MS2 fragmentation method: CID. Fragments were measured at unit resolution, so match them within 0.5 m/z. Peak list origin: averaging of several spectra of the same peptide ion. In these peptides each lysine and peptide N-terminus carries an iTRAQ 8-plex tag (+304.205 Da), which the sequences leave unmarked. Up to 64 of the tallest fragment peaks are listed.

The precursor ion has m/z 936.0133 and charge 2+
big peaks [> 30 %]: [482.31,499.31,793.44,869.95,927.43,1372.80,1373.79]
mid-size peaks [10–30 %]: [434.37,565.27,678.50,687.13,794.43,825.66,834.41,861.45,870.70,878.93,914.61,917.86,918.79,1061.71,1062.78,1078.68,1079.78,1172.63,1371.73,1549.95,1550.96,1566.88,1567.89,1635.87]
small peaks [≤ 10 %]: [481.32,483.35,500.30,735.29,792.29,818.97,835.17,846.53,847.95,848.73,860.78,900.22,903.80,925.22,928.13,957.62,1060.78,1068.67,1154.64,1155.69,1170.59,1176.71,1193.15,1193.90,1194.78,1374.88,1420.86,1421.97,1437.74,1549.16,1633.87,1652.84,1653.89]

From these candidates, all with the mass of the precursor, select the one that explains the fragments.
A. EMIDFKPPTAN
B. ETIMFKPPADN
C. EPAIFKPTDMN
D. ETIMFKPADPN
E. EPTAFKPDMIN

Option: A; peptide: EMIDFKPPTAN. Matched b and y ions: 14 for A, 3 for B, 3 for C, 3 for D and 3 for E.

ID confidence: high, 99%
Assigned peaks:
499.31  y5
1078.68  y7
1437.74  y10
434.37  b1
565.27  b2
678.50  b3
793.44  b4
1372.80  b6
687.13  b6++
1566.88  b8
834.41  b9++
869.95  b10++
481.32  y5-H2O
914.61  y6-NH3
1060.78  y7-H2O
1061.71  y7-NH3
1176.71  y8-NH3
1420.86  y10-NH3
1549.95  b8-NH3
927.43  prec-H2O++
500.30  y5 isotope
794.43  b4 isotope
1062.78  y7-NH3 isotope
1079.78  y7 isotope
1373.79  b6 isotope
1421.97  y10-NH3 isotope
1550.96  b8-NH3 isotope
1567.89  b8 isotope